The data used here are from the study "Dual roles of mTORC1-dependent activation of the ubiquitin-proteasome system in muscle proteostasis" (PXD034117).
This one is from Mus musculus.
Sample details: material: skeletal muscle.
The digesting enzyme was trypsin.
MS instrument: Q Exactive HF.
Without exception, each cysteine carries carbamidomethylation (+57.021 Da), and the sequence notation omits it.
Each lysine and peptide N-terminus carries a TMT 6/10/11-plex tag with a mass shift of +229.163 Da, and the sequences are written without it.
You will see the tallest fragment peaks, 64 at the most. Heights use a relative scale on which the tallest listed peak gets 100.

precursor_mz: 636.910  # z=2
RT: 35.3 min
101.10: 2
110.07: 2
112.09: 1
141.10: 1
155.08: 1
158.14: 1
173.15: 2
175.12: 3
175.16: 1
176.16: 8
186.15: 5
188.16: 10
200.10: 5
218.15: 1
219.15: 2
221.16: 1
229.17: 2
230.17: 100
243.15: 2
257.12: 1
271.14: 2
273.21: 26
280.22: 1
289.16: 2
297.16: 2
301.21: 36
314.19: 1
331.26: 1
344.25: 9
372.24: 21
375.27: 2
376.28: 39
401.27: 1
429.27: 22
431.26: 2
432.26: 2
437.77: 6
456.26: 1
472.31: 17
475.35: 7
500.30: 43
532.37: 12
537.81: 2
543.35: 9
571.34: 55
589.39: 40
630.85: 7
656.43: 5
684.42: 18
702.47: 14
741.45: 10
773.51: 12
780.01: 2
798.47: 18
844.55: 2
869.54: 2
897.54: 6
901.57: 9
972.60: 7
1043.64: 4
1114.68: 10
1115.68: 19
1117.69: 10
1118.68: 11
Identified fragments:
| m/z | ion |
|---|---|
| 376.28 | y1 +K |
| 475.35 | y2 +V |
| 532.37 | y3 +G |
| 589.39 | y4 +G |
| 702.47 | y5 +I |
| 773.51 | y6 +A |
| 844.55 | y7 +A |
| 901.57 | y8 +G |
| 972.60 | y9 +A |
| 301.21 | b1 +A |
| 372.24 | b2 +A |
| 429.27 | b3 +G |
| 500.30 | b4 +A |
| 571.34 | b5 +A |
| 684.42 | b6 +I |
| 741.45 | b7 +G |
| 798.47 | b8 +G |
| 897.54 | b9 +V |
| 273.21 | a1 |
| 344.25 | a2 |
| 401.27 | a3 |
| 472.31 | a4 |
| 543.35 | a5 |
| 656.43 | a6 |
| 869.54 | a9 |
| 200.10 | int AGA |
| 271.14 | int AGAA |
| 230.17 | tag ion |
Best hit: AAGAAIGGVK
Match confidence: 99%
Lower-ranked matches: nothing close
Elemental formula: C51[13C]8H103N13[15N]2O15
Calculated monoisotopic mass: 1271.7967 Da
Matched intensity: 80%
Protein: Smoothelin-like protein 1 (Smtnl1, Q99LM3)
Location: 337-346
Observed mass: 1271.805 Da